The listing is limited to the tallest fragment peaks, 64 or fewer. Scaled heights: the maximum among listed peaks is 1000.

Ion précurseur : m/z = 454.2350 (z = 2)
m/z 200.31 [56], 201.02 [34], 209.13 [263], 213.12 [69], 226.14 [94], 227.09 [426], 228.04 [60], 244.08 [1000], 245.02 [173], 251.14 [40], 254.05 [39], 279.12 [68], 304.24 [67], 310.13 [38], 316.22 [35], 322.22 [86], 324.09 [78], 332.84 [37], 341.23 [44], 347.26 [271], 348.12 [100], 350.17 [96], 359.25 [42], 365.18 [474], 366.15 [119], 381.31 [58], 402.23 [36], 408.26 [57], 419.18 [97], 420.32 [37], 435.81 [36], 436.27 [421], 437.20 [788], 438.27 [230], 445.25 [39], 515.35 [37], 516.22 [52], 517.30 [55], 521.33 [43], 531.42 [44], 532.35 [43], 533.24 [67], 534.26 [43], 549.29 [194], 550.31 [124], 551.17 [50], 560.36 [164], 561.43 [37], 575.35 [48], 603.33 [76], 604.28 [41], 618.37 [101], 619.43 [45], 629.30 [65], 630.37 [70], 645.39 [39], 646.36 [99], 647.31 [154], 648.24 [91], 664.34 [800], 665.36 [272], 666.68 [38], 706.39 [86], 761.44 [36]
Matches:
1) NIHALDPQ (99%)
Mods: none
Molecular formula: C39H62N12O13
Calculated monoisotopic mass: 906.4559 Da
Precursor mass error: -0.5 ppm
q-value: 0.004
Specificity: one end was not made by the enzyme
Residues whose order the peaks leave open: N1-H3
Fragment ions:
m/z 200.31 [56] [?], 201.02 [34] [?], 209.13 [263] [?], 213.12 [69] [?], 226.14 [94] [y2-H2O], 227.09 [426] [y2-NH3], 228.04 [60] [?], 244.08 [1000] [y2], 245.02 [173] [?], 251.14 [40] [?], 254.05 [39] [?], 279.12 [68] [?], 304.24 [67] [?], 310.13 [38] [?], 316.22 [35] [?], 322.22 [86] [?], 324.09 [78] [?], 332.84 [37] [?], 341.23 [44] [?], 347.26 [271] [b3-H2O], 348.12 [100] [?], 350.17 [96] [?], 359.25 [42] [y3], 365.18 [474] [b3], 366.15 [119] [b3 iso1], 381.31 [58] [?], 402.23 [36] [?], 408.26 [57] [a4], 419.18 [97] [b4-NH3], 420.32 [37] [b4-NH3 iso1], 435.81 [36] [?], 436.27 [421] [b4], 437.20 [788] [?], 438.27 [230] [?], 445.25 [39] [?], 515.35 [37] [?], 516.22 [52] [?], 517.30 [55] [?], 521.33 [43] [a5], 531.42 [44] [?], 532.35 [43] [?], 533.24 [67] [?], 534.26 [43] [?], 549.29 [194] [b5], 550.31 [124] [?], 551.17 [50] [?], 560.36 [164] [?], 561.43 [37] [?], 575.35 [48] [?], 603.33 [76] [?], 604.28 [41] [?], 618.37 [101] [?], 619.43 [45] [?], 629.30 [65] [?], 630.37 [70] [?], 645.39 [39] [?], 646.36 [99] [b6-H2O], 647.31 [154] [b6-NH3], 648.24 [91] [?], 664.34 [800] [b6], 665.36 [272] [b6 iso1], 666.68 [38] [?], 706.39 [86] [?], 761.44 [36] [b7]

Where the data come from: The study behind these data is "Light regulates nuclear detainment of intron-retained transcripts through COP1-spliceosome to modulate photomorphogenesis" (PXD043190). The biological material was derived from Arabidopsis thaliana. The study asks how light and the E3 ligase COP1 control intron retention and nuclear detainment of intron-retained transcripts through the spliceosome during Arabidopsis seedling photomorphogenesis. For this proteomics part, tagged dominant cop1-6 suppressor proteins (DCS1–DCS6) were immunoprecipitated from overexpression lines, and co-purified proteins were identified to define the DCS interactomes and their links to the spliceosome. Sample details: genotype: DCS6 overexpression (YFP tag); treatment: immunoprecipitation bait DCS6 (YFP tag). Proteins were digested with trypsin. The spectra come from Orbitrap Fusion, and fragmentation was by HCD. Fragment masses are of low resolution, good to about 0.5 m/z.